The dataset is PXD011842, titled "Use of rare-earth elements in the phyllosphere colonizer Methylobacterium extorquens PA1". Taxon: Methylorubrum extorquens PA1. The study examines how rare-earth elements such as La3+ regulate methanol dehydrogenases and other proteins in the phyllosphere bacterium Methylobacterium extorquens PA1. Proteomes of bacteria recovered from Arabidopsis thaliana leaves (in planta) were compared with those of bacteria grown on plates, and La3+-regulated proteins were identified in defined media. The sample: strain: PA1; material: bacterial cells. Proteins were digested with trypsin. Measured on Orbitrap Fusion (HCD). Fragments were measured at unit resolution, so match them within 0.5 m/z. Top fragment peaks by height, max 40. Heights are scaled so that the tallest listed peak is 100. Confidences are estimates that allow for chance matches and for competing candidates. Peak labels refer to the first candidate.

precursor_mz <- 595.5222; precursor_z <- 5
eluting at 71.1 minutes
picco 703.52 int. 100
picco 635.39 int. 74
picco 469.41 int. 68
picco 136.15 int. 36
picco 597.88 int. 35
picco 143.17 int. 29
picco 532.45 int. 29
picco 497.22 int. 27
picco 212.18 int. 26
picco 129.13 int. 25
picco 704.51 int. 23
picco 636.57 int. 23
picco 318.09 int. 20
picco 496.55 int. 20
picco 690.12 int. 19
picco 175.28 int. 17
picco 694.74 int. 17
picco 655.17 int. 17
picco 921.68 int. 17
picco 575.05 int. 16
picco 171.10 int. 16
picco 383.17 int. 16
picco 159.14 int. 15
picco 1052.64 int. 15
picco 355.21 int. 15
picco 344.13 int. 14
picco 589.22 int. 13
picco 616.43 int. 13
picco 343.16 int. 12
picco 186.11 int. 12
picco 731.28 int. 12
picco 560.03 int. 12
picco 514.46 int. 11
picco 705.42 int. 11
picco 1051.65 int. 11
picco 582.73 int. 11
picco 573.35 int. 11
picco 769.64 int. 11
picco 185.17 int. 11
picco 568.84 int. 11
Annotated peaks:
- 175.28: y1
- 635.39: y5
- 921.68: y8
- 532.45: y10²⁺
- 597.88: y11²⁺
- 655.17: y12²⁺
- 703.52: y13²⁺
- 185.17: b2
- 1051.65: b10
- 136.15: imm Y
- 159.14: imm W
- 636.57: y5 13C
Interpretation: LAGWLKPDGILYAAVPNMAATGKPPHER
Estimated probability: 0.90
Alternatives: none
Formula: C136H213N37O36S; Calculated monoisotopic mass: 2972.5695 Da; Mass error: +1.7 ppm; Matched intensity: 43%; Cleavages seen: 9 of 27; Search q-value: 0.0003; From protein: Methyltransferase type 11 (BK022_08020, A0A1S1P267); Protein positions: 197-224